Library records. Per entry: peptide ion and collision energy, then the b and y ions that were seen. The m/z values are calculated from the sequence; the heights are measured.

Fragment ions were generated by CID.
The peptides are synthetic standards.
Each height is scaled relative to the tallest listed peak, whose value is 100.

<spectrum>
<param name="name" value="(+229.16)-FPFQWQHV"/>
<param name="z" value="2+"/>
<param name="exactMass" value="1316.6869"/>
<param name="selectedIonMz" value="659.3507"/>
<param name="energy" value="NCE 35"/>
<mz>1063.556 941.463 935.498 749.418 697.342 621.360 600.811 569.283 474.291 383.204 377.239 349.174 255.145</mz>
<height>82 16 21 37 1 8 100 7 1 2 13 4 22</height>
<label>"b6" "y7" "b5" "b4" "y5" "b3" "b7²⁺" "y4" "b2" "y3" "b1" "y5²⁺" "y2"</label>
</spectrum>

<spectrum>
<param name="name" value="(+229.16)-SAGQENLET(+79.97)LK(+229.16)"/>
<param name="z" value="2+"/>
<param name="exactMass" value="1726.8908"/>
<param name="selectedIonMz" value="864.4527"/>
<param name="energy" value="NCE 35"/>
<mz>1058.532 1026.543 929.489 912.500 816.405 799.416 706.355 702.362 670.374 573.319 489.360 445.261 388.239 376.276 317.202</mz>
<height>9 4 5 1 100 2 1 9 5 6 19 1 2 14 1</height>
<label>"b8" "y6" "b7" "y5" "b6" "y4" "y10²⁺" "b5" "y3" "b4" "y2" "b3" "b2" "y1" "b1"</label>
</spectrum>

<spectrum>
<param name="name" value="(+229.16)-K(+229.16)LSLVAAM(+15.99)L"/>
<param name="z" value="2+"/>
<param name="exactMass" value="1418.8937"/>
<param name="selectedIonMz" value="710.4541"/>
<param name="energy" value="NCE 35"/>
<mz>1141.771 1070.734 999.697 900.628 700.512 644.907 587.428 571.389 535.871 500.352 450.818 421.212 350.174 279.137</mz>
<height>11 14 23 9 6 74 6 100 46 29 9 3 3 6</height>
<label>"b7" "b6" "b5" "b4" "b2" "b8²⁺" "b1" "b7²⁺" "b6²⁺" "b5²⁺" "b4²⁺" "y4" "y3" "y2"</label>
</spectrum>

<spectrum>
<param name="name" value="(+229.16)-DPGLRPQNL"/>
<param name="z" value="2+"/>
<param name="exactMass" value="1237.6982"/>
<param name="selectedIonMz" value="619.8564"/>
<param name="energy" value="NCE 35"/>
<mz>894.516 768.457 740.441 612.355 554.309 499.271 497.288 471.256 384.732 345.197</mz>
<height>100 6 1 3 16 1 3 6 2 72</height>
<label>"y8" "b5" "y6" "b4" "b8²⁺" "b3" "b7²⁺" "y4" "b5²⁺" "b1"</label>
</spectrum>

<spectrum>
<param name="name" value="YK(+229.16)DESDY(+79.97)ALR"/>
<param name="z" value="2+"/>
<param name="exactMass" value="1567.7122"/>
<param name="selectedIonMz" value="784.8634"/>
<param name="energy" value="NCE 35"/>
<mz>1394.608 1281.524 1210.487 1048.398 967.457 933.371 852.430 804.329 765.398 717.297 703.332 641.266 636.355 605.747 602.270 524.703 521.328 484.232 467.189 402.668 359.240 288.203</mz>
<height>24 5 6 33 92 30 5 35 35 8 36 7 100 6 96 4 41 3 2 2 22 4</height>
<label>"b9" "b8" "b7" "y8" "b6" "y7" "b5" "y6" "b4" "y5" "y9²⁺" "b8²⁺" "b3" "b7²⁺" "y4" "y8²⁺" "b2" "b6²⁺" "y7²⁺" "y6²⁺" "y3" "y2"</label>
</spectrum>

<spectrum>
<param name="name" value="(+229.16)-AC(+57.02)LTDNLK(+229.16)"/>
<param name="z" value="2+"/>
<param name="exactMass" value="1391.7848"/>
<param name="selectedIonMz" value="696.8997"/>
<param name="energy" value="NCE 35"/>
<mz>1092.592 1017.524 932.561 904.440 819.477 790.397 718.430 675.370 603.403 574.322 546.800 489.360 461.238 376.276 301.207</mz>
<height>21 16 12 16 25 100 14 21 93 13 9 10 18 22 10</height>
<label>"y7" "b7" "y6" "b6" "y5" "b5" "y4" "b4" "y3" "b3" "y7²⁺" "y2" "b2" "y1" "b1"</label>
</spectrum>

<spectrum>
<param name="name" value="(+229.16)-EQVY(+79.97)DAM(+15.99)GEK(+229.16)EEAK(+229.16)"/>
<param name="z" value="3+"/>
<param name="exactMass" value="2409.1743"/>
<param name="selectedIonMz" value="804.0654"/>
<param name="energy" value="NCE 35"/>
<mz>1348.533 1248.720 1219.490 1162.469 1062.656 1026.492 1017.960 1015.434 982.442 962.462 944.396 917.920 912.928 853.399 829.369 791.413 733.900 705.398 698.381 624.864 596.353 586.340 576.355 531.832 487.271 447.313 376.276 359.213</mz>
<height>3 2 1 4 4 1 25 7 18 9 64 6 4 6 3 8 100 9 8 29 8 9 13 34 10 17 12 13</height>
<label>"b9" "y7" "b8" "b7" "y5" "y13²⁺" "b13²⁺" "b6" "b12²⁺" "y12²⁺" "b5" "b11²⁺" "y11²⁺" "b10²⁺" "b4" "y10²⁺" "y9²⁺" "y4" "y8²⁺" "y7²⁺" "y6²⁺" "b3" "y3" "y5²⁺" "b2" "y2" "y1" "b1"</label>
</spectrum>